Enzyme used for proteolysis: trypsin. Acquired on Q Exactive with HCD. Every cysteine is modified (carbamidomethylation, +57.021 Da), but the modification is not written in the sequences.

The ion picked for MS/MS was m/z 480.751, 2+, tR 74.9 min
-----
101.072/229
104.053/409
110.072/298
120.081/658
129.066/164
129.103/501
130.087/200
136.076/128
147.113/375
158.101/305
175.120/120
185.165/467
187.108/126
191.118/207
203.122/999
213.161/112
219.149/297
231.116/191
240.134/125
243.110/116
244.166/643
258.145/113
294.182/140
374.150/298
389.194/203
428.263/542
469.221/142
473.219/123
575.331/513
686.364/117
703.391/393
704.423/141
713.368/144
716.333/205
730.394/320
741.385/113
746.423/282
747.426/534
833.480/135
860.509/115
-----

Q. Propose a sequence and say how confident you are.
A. MVQNMIPK - strong, 90%

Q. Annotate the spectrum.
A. imm(Q) (101.072); imm(M) (104.053); y1-H2O+ (129.103); y1-NH3+ (130.087); y1+ (147.113); a2+ (203.122); b2+ (231.116); y2+ (244.166); internal QNM (374.150); b4+ (473.219); y6-NH3+ (713.368); y6+ (730.394)

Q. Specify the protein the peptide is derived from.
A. 6.8 kDa mitochondrial proteolipid (C14orf2, A0A3Q2UCU2, Gallus gallus), residues 1 to 8.